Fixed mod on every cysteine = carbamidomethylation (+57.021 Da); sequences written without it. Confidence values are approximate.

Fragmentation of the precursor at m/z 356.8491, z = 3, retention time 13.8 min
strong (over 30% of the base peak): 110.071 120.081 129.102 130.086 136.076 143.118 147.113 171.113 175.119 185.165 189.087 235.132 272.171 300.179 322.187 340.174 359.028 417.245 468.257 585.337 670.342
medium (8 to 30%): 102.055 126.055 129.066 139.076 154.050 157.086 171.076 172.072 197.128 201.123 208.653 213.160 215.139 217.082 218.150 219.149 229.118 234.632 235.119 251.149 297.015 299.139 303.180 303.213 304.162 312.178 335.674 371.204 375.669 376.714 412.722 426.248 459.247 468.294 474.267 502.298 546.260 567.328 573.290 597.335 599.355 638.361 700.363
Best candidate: LGNNPNFHR - very strong
Mods: none | Theoretical neutral mass: 1067.5261 Da | Mass error: -0.6 ppm | Intensity explained: 29% | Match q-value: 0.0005 | Measured neutral mass: 1067.525 Da | Residues the ladder does not order: L1-G2
Fragment matches:
m/z 120.081: Imm-F
m/z 175.119: y1
m/z 143.118: a2
m/z 110.071: Imm-H
m/z 670.342: y5
m/z 171.113: b2
m/z 459.247: y3
m/z 335.674: y5++
m/z 312.178: y2
m/z 573.290: y4

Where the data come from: Cleaved with trypsin. MS instrument: Orbitrap Exploris 480 | fragmentation: HCD.